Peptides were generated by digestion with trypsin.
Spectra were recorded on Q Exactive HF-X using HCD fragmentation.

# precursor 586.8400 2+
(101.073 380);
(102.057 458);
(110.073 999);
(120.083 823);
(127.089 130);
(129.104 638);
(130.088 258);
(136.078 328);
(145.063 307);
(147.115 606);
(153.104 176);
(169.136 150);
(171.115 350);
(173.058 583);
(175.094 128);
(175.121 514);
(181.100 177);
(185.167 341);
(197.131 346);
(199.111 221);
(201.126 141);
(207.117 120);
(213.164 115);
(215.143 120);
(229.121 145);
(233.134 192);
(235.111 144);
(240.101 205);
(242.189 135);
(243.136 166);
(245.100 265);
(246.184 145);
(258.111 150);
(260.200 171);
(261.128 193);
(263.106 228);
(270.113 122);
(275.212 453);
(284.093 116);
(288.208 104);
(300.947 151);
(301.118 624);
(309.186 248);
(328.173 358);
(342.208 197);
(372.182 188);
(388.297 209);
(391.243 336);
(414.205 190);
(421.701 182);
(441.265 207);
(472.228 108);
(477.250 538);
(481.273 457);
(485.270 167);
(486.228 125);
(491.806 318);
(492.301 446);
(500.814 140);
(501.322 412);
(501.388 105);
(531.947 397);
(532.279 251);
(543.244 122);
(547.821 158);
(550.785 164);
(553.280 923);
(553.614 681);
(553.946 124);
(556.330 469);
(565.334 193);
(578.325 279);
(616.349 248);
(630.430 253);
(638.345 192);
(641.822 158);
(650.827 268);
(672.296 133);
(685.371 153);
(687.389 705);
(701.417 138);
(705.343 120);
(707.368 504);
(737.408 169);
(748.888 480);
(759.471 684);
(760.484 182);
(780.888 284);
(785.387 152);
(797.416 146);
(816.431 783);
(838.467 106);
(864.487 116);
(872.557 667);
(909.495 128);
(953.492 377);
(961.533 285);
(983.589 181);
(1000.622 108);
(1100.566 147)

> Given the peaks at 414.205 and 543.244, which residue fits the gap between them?
Measured gap 129.039 versus residue mass 129.043: a match to glutamate (E).

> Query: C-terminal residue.
Lysine (K)

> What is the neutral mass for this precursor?
1171.665 Da, calculated as (m/z − 1.00728) × 2.

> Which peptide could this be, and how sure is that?
#1 [Carbamyl]-EQLEEIIKK | 0.90

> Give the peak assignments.
759.47: y6
872.56: y7
129.10: y1-H2O
301.12: b2
147.12: y1
173.06: b1
102.06: Imm-E
275.21: y2
492.30: y8-NH3 2+
101.07: Imm-Q
491.81: y8-H2O 2+
145.06: a1
578.33: p-NH3 2+
130.09: y1-NH3
630.43: y5
388.30: y3
414.21: b3
372.18: internal-LEE
983.59: y8-NH3
485.27: internal-LEEI
500.81: y8 2+
672.30: b5
543.24: b4
284.09: b2-NH3
1000.62: y8

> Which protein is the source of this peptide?
Thioredoxin (trxA, A0A2R8A1R7, Carnobacterium divergens), residues 93 to 101.

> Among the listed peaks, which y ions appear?
y1, y2, y3, y5, y6, y7 and y8.